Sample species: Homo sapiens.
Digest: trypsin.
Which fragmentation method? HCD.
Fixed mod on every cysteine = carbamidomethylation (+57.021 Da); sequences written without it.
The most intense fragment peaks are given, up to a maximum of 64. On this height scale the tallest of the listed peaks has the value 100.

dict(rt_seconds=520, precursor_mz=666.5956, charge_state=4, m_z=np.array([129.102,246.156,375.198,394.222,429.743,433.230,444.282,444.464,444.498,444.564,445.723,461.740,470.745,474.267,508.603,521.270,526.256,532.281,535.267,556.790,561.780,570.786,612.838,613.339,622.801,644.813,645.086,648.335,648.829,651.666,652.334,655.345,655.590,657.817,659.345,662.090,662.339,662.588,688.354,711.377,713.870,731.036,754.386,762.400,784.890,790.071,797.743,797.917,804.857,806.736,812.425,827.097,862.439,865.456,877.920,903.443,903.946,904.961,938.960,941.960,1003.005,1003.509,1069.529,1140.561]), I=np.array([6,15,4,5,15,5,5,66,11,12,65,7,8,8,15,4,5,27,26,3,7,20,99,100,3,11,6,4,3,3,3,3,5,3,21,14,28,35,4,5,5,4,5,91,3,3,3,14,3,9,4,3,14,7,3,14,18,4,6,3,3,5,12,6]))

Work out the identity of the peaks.
| m/z | ion |
|---|---|
| 246.156 | y2 |
| 375.198 | y3 |
| 394.222 | y7^2+ |
| 429.743 | y8^2+ |
| 461.740 | b8-H2O^2+ |
| 470.745 | b8^2+ |
| 474.267 | y4 |
| 508.603 | y14^3+ |
| 526.256 | b9-H2O^2+ |
| 532.281 | y15^3+ |
| 535.267 | b9^2+ |
| 561.780 | b10-H2O^2+ |
| 570.786 | b10^2+ |
| 651.666 | y18^3+ |
| 659.345 | y6 |
| 662.090 | precursor-H2O^4+ |
| 662.339 | precursor-NH3^4+ |
| 662.588 | precursor-NH3^4+ isotope |
| 711.377 | b6 |
| 713.870 | y13^2+ |
| 762.400 | y14^2+ |
| 797.917 | y15^2+ |
| 806.736 | b22^3+ |
| 812.425 | b7 |
| 827.097 | y22^3+ |
| 862.439 | y16^2+ |
| 903.443 | b16^2+ |
| 903.946 | b16^2+ isotope |
| 938.960 | b17^2+ |
| 1003.005 | b18^2+ |
| 1003.509 | b18^2+ isotope |
| 1069.529 | b9 |
| 1140.561 | b10 |

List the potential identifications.
SPLRQETQEAPGPREEAKGQVEAR
Probability: 99%

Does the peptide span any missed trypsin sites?
missed=3; after R4, R14 and K18.

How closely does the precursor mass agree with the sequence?
The theoretical value, m/z 666.5929, yields a relative error of +4.1 ppm.

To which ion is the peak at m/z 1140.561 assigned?
m/z 1140.561: b10, the first 10 residues (SPLRQETQEA), charge 1+.

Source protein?
Cell growth regulator with EF hand domain protein 1 (CGREF1, Q99674), residues 175 to 198.